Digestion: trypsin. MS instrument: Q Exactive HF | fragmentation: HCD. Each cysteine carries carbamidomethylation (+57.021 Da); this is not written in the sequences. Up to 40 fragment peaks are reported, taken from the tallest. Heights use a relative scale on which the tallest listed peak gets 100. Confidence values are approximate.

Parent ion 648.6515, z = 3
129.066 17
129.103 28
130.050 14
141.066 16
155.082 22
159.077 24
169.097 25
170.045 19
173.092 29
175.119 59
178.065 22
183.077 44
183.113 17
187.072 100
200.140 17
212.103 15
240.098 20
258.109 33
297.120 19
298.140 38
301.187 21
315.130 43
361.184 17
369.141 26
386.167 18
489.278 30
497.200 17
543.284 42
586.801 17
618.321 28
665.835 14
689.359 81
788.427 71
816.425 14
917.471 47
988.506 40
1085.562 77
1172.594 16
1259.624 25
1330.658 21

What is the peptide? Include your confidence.
EAGEQVASSPAEVAEKADR
Match confidence: high, 99%

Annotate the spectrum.
129.07 -> internal AG, 141.07 -> internal AS-H2O, 159.08 -> internal AS, 169.10 -> internal PA, 173.09 -> a_2, 175.12 -> y_1, 183.08 -> b_2-H2O, 187.07 -> internal GE, 200.14 -> internal KA, 240.10 -> b_3-H2O, 258.11 -> b_3, 297.12 -> internal GEQ-H2O, 298.14 -> internal PAE, 315.13 -> internal GEQ, 361.18 -> y_3, 369.14 -> b_4-H2O, 386.17 -> internal AGEQ, 489.28 -> y_4, 497.20 -> b_5-H2O, 543.28 -> y_10^2, 586.80 -> y_11^2, 618.32 -> y_5, 665.84 -> y_13^2, 689.36 -> y_6, 788.43 -> y_7, 917.47 -> y_8, 988.51 -> y_9, 1085.56 -> y_10, 1172.59 -> y_11, 1259.62 -> y_12, 1330.66 -> y_13

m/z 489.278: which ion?
It is y_4 at m/z 489.278: the last 4 residues (KADR), charge 1+.

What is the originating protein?
3-hydroxyisobutyrate dehydrogenase, mitochondrial (Hibadh, Q99L13), residues 79 to 97.

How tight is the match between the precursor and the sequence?
theoretical_mz=648.6483; error=+4.9 ppm.